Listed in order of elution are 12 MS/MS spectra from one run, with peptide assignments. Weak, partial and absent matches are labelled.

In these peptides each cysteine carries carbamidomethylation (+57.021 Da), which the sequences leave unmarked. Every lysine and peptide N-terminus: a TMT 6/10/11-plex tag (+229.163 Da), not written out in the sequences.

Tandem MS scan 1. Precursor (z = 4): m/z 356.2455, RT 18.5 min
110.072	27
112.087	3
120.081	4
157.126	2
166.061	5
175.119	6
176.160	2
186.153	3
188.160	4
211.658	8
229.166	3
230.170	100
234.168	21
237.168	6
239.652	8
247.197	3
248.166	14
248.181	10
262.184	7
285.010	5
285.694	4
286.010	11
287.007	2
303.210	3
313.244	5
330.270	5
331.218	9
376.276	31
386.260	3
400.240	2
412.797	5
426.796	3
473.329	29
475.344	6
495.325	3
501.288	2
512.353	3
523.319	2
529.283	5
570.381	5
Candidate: PKAPPPK [weak, 60%] / other [weak, 40%]
Peak labels: 230.170 intact tag, 237.168 y2^2, 285.694 y3^2, 376.276 y1, 473.329 y2, 570.381 y3

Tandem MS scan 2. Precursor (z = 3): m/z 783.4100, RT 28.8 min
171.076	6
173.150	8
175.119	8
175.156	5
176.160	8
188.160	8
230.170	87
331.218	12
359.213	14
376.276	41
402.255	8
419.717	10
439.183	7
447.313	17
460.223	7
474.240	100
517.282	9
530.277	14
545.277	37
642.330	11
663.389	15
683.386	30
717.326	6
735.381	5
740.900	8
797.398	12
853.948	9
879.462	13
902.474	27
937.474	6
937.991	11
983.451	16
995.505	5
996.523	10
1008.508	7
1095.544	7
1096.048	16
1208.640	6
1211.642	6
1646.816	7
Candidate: EDAPPEDKESESEAK [very strong, 99%]
Precursor error: +3.5 ppm
Backbone bonds with an ion: 11 of 14
Protein match: Phosphatidate cytidylyltransferase 2 (Cds2, Q99L43)
Taxon: Mus musculus
Peak labels: 230.170 intact tag, 331.218 a1, 359.213 b1, 376.276 y1, 439.183 int. PPED, 447.313 y2, 474.240 b2, 517.282 a3, 545.277 b3, 642.330 b4, 663.389 y4, 683.386 y8^2, 735.381 b9^2, 740.900 y9^2, 853.948 y11^2, 879.462 y6, 902.474 y12^2, 937.991 y13^2, 983.451 b7, 995.505 y14^2, 1008.508 y7

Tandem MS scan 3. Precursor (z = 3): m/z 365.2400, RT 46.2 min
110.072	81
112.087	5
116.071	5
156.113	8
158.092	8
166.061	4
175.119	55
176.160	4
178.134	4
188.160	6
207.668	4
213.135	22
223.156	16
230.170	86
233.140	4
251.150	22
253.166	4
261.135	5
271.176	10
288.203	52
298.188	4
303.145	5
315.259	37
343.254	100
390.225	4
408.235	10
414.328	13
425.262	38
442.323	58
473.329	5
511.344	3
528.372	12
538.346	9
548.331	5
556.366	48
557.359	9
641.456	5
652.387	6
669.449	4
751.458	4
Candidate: LVNLHLR [very strong, 99%]
Precursor error: +1.0 ppm
Backbone bonds with an ion: 6 of 6
Peak labels: 110.072 immonium H, 112.087 immonium R-NH3, 158.092 y1-NH3, 175.119 y1, 213.135 y3^2, 223.156 int. LH-CO, 230.170 intact tag, 251.150 int. LH, 271.176 y2-NH3, 288.203 y2, 315.259 a1, 343.254 b1, 408.235 y3-NH3, 414.328 a2, 425.262 y3, 442.323 b2, 528.372 a3, 538.346 y4, 556.366 b3, 641.456 a4, 652.387 y5, 669.449 b4, 751.458 y6

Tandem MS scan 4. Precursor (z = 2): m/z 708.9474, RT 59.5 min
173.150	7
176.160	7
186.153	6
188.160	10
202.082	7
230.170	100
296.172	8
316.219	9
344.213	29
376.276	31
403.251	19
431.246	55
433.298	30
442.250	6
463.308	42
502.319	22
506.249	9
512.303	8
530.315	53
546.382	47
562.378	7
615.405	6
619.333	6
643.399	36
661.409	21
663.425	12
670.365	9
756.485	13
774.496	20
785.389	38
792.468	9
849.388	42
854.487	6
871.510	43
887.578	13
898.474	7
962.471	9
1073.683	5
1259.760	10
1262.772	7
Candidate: NSVILDLGK [very strong, 99%]
Precursor error: +3.4 ppm
Backbone bonds with an ion: 8 of 8
Protein match: Myopalladin (Mypn, Q5DTJ9)
Taxon: Mus musculus
Peak labels: 230.170 intact tag, 316.219 a1, 344.213 b1, 376.276 y1, 403.251 a2, 431.246 b2, 433.298 y2, 502.319 a3, 512.303 b3-H2O, 530.315 b3, 546.382 y3, 615.405 a4, 643.399 b4, 661.409 y4, 756.485 b5, 774.496 y5, 854.487 b6-NH3, 871.510 b6, 887.578 y6, 1073.683 y8

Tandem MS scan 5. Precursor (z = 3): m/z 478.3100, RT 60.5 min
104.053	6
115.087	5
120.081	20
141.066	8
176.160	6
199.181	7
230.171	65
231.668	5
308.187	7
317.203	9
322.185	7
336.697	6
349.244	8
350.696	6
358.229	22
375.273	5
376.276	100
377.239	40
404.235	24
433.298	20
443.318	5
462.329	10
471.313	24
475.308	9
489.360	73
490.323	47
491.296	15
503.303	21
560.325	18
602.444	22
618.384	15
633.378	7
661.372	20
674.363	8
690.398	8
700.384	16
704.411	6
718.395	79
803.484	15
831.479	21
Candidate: SSVGTGLLLK [very strong, 99%]
Precursor error: +1.1 ppm
Backbone bonds with an ion: 9 of 9
Protein match: Transferrin receptor protein 1 (Tfrc, Q62351)
Taxon: Mus musculus
Peak labels: 230.171 intact tag, 317.203 b1, 376.276 y1, 404.235 b2, 475.308 a3, 489.360 y2, 503.303 b3, 560.325 b4, 602.444 y3, 633.378 a5, 661.372 b5, 690.398 a6, 700.384 b6-H2O, 718.395 b6, 803.484 a7, 831.479 b7

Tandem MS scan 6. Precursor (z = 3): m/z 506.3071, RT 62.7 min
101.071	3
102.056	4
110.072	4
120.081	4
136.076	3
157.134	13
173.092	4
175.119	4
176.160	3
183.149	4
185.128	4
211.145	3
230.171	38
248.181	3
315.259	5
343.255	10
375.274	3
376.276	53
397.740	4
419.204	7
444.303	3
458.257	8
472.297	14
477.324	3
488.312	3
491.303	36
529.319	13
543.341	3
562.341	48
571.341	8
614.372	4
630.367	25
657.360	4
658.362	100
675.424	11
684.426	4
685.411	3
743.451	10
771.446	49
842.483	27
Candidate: LEGELALADK [very strong, 99%]
Precursor error: +5.3 ppm
Backbone bonds with an ion: 9 of 9
Protein match: AHNAK nucleoprotein 2 (Ahnak2, A0A7N9VR94)
Taxon: Mus musculus
Peak labels: 102.056 immonium E, 157.134 int. LA-CO, 185.128 int. LA, 230.171 intact tag, 315.259 a1, 343.255 b1, 376.276 y1, 444.303 a2, 472.297 b2, 491.303 y2, 529.319 b3, 562.341 y3, 630.367 a4, 658.362 b4, 675.424 y4, 743.451 a5, 771.446 b5, 842.483 b6

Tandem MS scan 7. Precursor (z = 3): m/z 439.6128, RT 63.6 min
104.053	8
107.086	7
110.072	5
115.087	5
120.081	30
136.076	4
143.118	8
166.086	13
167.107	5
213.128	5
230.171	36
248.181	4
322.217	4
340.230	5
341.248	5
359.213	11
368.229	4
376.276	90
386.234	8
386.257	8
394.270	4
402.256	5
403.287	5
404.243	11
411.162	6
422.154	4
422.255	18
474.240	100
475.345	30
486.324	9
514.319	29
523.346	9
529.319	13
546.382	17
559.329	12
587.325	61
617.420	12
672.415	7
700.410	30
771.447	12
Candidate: EDLLAAVK [very strong, 99%]
Precursor error: +3.7 ppm
Backbone bonds with an ion: 7 of 7
Protein match: Collagen alpha-1(XII) chain (Col12a1, Q60847)
Taxon: Mus musculus
Peak labels: 230.171 intact tag, 359.213 b1, 376.276 y1, 474.240 b2, 475.345 y2, 546.382 y3, 559.329 a3, 587.325 b3, 617.420 y4, 672.415 a4, 700.410 b4, 771.447 b5

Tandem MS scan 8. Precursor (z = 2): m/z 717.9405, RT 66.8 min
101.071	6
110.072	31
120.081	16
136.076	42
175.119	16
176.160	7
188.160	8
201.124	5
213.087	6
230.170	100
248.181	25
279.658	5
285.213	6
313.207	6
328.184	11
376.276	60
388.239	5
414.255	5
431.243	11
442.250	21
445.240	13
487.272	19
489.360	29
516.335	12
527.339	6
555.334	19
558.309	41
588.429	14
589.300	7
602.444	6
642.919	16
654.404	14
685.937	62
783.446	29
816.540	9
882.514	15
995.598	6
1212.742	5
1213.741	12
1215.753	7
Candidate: M(ox)ELVEVLK [very strong, 98%]
Precursor error: +6.6 ppm
Backbone bonds with an ion: 4 of 7
Protein match: NADH dehydrogenase [ubiquinone] 1 alpha subcomplex subunit 12 (Ndufa12, Q7TMF3)
Taxon: Mus musculus
Peak labels: 230.170 intact tag, 376.276 y1, 442.250 b2-CH4SO, 489.360 y2, 555.334 b3-CH4SO, 588.429 y3, 654.404 b4-CH4SO, 685.937 precursor-CH4SO^2, 783.446 b5-CH4SO, 816.540 y5, 882.514 b6-CH4SO, 995.598 b7-CH4SO

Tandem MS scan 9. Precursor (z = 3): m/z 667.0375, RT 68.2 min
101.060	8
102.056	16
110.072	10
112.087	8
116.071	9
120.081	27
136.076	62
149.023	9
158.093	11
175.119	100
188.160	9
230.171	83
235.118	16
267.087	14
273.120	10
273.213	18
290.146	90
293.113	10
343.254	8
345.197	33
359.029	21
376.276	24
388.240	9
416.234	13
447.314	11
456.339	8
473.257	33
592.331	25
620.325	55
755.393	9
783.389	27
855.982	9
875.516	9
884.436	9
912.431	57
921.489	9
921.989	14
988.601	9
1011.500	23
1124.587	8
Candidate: DAGFYEVILKDDR [very strong, 99%]
Precursor error: +3.9 ppm
Backbone bonds with an ion: 10 of 12
Protein match: Myomesin-1 (Myom1, Q62234)
Taxon: Mus musculus
Peak labels: 102.056 immonium E, 112.087 immonium R-NH3, 120.081 immonium F, 136.076 immonium Y, 158.093 y1-NH3, 175.119 y1, 230.171 intact tag, 273.120 y2-NH3, 290.146 y2, 293.113 int. YE, 345.197 b1, 388.240 a2, 416.234 b2, 473.257 b3, 592.331 a4, 620.325 b4, 755.393 a5, 783.389 b5, 875.516 y5, 884.436 a6, 912.431 b6, 988.601 y6, 1011.500 b7, 1124.587 b8

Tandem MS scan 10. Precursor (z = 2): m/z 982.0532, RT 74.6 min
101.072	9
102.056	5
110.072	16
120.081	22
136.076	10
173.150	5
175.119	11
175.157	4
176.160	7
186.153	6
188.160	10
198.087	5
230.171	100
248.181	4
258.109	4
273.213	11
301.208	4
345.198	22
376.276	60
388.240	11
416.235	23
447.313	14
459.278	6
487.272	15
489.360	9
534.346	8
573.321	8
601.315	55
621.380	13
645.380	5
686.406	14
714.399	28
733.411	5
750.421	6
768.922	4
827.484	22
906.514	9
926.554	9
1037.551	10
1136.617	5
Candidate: DAANILVMGVESSAK [very strong, 99%]
Precursor error: +2.9 ppm
Backbone bonds with an ion: 13 of 14
Protein match: Required for meiotic nuclear division protein 1 homolog (Rmnd1, Q8CI78)
Taxon: Mus musculus
Peak labels: 102.056 immonium E, 230.171 intact tag, 345.198 b1, 376.276 y1, 388.240 a2, 416.235 b2, 447.313 y2, 459.278 a3, 487.272 b3, 534.346 y3, 573.321 a4, 601.315 b4, 621.380 y4, 686.406 a5, 714.399 b5, 750.421 y5, 827.484 b6, 906.514 y7, 926.554 b7, 1037.551 y8, 1136.617 y9

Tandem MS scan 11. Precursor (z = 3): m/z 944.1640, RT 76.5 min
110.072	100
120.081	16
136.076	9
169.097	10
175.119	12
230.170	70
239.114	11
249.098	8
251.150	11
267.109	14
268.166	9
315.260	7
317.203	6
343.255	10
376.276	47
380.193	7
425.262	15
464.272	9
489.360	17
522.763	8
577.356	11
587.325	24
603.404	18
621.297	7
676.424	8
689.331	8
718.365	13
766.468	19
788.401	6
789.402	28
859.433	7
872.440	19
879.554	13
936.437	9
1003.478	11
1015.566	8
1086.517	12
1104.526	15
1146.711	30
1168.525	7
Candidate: IEDMAM(ox)MTHLHEPAVLYNLK [strong, 95%]
Precursor error: +2.4 ppm
Backbone bonds with an ion: 12 of 19
Peak labels: 110.072 immonium H, 136.076 immonium Y, 169.097 int. PA, 230.170 intact tag, 239.114 int. TH, 249.098 int. HE-H2O, 251.150 int. HL, 267.109 int. HE, 268.166 int. PAV, 315.260 a1, 343.255 b1, 376.276 y1, 380.193 int. LHE, 489.360 y2, 587.325 b3, 603.404 y3, 718.365 b4, 766.468 y4, 789.402 b5, 872.440 b6-CH4SO, 879.554 y5, 936.437 b6, 1003.478 b7-CH4SO, 1104.526 b8-CH4SO, 1146.711 y8, 1168.525 b8

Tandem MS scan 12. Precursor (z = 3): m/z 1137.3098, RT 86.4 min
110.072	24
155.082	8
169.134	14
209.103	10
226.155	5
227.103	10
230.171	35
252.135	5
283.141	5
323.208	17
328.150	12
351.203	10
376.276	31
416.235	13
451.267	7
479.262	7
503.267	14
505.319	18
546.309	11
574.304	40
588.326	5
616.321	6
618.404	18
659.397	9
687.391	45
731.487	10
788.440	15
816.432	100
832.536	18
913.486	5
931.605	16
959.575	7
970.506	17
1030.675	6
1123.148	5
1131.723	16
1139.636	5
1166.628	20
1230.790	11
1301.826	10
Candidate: GESALEPGPVPETPAGGPVHAVTVVTLLEK [very strong, 99%]
Precursor error: +4.9 ppm
Backbone bonds with an ion: 18 of 29
Protein match: Caveolae-associated protein 3 (Cavin3, Q91VJ2)
Taxon: Mus musculus
Peak labels: 110.072 immonium H, 155.082 int. PG, 209.103 int. HA, 227.103 int. EP, 230.171 intact tag, 252.135 int. PGP, 283.141 int. PAGG, 328.150 int. PET, 351.203 int. PGPV, 376.276 y1, 416.235 b2, 479.262 int. PAGGPV, 503.267 b3, 505.319 y2, 546.309 a4, 574.304 b4, 618.404 y3, 659.397 a5, 687.391 b5, 731.487 y4, 788.440 a6, 816.432 b6, 832.536 y5, 913.486 b7, 931.605 y6, 970.506 b8, 1030.675 y7, 1131.723 y8, 1166.628 b10, 1230.790 y9, 1301.826 y10

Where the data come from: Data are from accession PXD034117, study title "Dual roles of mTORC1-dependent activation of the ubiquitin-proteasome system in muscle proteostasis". Sample organism: Mus musculus. The digestion used trypsin. The mass spectrometer was Q Exactive HF.